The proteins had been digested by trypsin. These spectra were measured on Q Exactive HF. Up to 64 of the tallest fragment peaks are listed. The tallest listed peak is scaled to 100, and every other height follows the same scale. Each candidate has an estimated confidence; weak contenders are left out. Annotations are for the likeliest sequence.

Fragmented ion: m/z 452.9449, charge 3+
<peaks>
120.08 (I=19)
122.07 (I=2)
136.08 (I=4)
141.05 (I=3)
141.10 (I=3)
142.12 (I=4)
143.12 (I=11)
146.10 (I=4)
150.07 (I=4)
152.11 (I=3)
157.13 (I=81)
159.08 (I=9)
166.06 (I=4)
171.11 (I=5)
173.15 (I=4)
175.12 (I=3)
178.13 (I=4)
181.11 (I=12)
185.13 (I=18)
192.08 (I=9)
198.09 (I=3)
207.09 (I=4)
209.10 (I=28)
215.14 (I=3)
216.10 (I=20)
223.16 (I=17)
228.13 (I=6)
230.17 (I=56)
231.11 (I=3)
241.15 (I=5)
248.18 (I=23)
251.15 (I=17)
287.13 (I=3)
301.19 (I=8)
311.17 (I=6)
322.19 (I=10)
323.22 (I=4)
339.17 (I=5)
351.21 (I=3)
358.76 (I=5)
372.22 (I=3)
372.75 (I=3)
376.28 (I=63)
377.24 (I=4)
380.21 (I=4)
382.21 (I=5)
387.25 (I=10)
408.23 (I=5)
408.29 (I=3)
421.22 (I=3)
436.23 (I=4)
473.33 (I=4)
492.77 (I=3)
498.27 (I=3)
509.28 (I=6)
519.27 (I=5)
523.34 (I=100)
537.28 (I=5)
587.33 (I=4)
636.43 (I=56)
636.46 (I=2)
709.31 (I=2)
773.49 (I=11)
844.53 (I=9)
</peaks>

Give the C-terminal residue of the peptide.
Lysine, K.

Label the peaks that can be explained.
F immonium = 120.08; internal GI-CO = 143.12; a(2) = 157.13; internal TG = 159.08; internal GI = 171.11; internal AH-CO = 181.11; b(2) = 185.13; internal TGG-H2O = 198.09; internal AH = 209.10; internal LT = 215.14; internal TGG = 216.10; internal HL-CO = 223.16; internal GGI = 228.13; intact tag = 230.17; internal HL = 251.15; internal IAH = 322.19; y(1) = 376.28; b(5)-H2O = 382.21; y(4) 2+ = 387.25; y(2) = 523.34; y(3) = 636.43; y(4) = 773.49; y(5) = 844.53

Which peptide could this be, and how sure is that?
ALTGGIAHLFK(+229.16)
Reliability: high, 99%

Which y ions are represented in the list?
y1, y2, y3, y4 and y5.

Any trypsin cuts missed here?
None.

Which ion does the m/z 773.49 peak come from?
m/z 773.49: y(4), the last 4 residues (HLFK), charge 1+.

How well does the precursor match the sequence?
Error 0.0 ppm vs. calculated m/z 452.9449.